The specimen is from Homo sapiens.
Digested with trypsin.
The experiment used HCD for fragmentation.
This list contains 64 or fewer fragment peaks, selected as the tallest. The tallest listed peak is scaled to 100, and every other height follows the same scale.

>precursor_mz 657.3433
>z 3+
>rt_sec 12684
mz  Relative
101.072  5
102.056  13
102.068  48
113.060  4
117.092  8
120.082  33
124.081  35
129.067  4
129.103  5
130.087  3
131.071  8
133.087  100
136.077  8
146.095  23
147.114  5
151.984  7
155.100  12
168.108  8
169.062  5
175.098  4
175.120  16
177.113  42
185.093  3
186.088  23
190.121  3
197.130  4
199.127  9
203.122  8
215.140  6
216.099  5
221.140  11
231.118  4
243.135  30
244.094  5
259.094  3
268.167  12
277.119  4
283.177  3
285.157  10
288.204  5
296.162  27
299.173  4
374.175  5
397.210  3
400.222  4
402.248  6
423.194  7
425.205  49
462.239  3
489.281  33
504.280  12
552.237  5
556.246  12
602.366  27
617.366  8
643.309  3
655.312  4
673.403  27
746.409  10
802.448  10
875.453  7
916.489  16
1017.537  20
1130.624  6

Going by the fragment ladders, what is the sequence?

With a charge of 3+, the precursor at m/z 657.3433 amounts to 1969.008 Da as a neutral molecule.

y ions: C-terminus first, starting mass water plus a proton (19.018):
y1 175.120: +156.102 = R
y2 288.204: +113.084 = L/I
y3 402.248: +114.044 = N
y4 489.281: +87.033 = S
y5 602.366: +113.085 = L/I
y6 673.403: +71.037 = A
y7 802.448: +129.045 = E
y8 916.489: +114.041 = N
y9 1017.537: +101.048 = T
y10 1130.624: +113.087 = L/I
Taking the last y ion from MH+ leaves 839.39 = a gap, not read here

From a start of one proton (1.007), the b ions read from the N-terminal end:
b? 296.162: +295.155 = a gap, not read here
b? 425.205: +129.043 = E
b? 556.246: +131.041 = M
b? 655.312: +99.066 = V

The complement of y 1130.624 lies 185.09 from b 655.312: a gap that fits A + N, or G + Q (order open)

That gives [gap 295.155]EMV[gap 185.09]LTNEALSNLR; these steps do not settle the rest. Mass does not tell L from I, so L stands for either.

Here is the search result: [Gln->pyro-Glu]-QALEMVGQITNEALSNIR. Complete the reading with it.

Gap 295.155 -> [Gln->pyro-Glu]-QAL (295.153)
Gap 185.09 -> GQ (185.080)
Whole peptide: calculated 1968.994 Da, measured 1969.008.

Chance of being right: 99%
Ion assignments: imm Q = 101.072, imm E = 102.056, y1 = 175.120, a3 = 268.167, int. VGQ = 285.157, y2 = 288.204, b3 = 296.162, int. GQI = 299.173, int. LEM = 374.175, a4 = 397.210, int. GQIT = 400.222, y3 = 402.248, b4 = 425.205, y4 = 489.281, b5 = 556.246, y5 = 602.366, b6 = 655.312, y6 = 673.403, y7 = 802.448, y8 = 916.489, y9 = 1017.537, y10 = 1130.624